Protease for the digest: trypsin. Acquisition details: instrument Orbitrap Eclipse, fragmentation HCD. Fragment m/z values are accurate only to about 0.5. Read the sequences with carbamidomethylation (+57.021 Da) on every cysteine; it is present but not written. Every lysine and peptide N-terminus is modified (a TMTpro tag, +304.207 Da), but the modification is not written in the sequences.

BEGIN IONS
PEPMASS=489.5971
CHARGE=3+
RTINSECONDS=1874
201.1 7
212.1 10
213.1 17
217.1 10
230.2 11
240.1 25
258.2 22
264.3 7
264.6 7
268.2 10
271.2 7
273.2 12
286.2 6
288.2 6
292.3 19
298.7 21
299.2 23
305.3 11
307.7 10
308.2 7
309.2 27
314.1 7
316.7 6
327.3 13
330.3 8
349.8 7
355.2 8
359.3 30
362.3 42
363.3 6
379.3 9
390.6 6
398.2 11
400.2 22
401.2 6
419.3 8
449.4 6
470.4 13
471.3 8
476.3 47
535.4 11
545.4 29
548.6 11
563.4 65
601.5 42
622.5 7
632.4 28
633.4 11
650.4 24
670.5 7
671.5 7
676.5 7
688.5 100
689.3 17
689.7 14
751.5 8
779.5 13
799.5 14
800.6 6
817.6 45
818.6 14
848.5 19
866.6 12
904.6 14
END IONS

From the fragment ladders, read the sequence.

Converting the precursor at m/z 489.5971 (3+) to neutral mass gives 1465.769 Da.

With water plus a proton (19.018) as the starting point, the y ladder from the C-terminus reads:
y2 288.2: +269.2 = possibly L/I + R (order not shown)
y3 359.3: +71.1 = A
y5 601.5: +242.2 = possibly E + L/I, or N + Q (order not shown)
y6 688.5: +87.0 = S
y7 817.6: +129.1 = E
y8 904.6: +87.0 = S
Final y -> MH+: 562.2 = a mass that would fit E + E, after taking off the terminal +304.21

The b ladder begins at 1.007 (a proton) and is read from the N-terminus:
b1 362.3: +361.3 = G with the terminal +304.21
b2 476.3: +114.0 = N
b3 563.4: +87.1 = S
b4 650.4: +87.0 = S
b5 779.5: +129.1 = E
b6 866.6: +87.1 = S

These steps get as far as GNSSES{242.2}A{269.2}, leaving the gaps open.

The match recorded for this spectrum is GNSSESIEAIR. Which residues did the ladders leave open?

242.2 = IE (calculated 242.127)
269.2 = IR (calculated 269.185)
Total: 1465.770 Da calculated, 1465.769 Da from the precursor.

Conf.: 0.99
Fragment matches: y6+ 688.5, b3+ 563.4, b2+ 476.3, y7+ 817.6, y5+ 601.5, b1+ 362.3, y3+ 359.3, b3-H2O+ 545.4, b4-H2O+ 632.4, b4+ 650.4, b6-H2O+ 848.5, y6+ iso1 689.3, y7-H2O+ 799.5, y8+ 904.6, y7+ iso1 818.6, y4-H2O+ 470.4, b5+ 779.5, b6+ 866.6, a3+ 535.4, y2-NH3+ 271.2, y6-H2O+ 670.5, a4+ 622.5, y2+ 288.2, y7-H2O+ iso1 800.6, b1+ iso1 363.3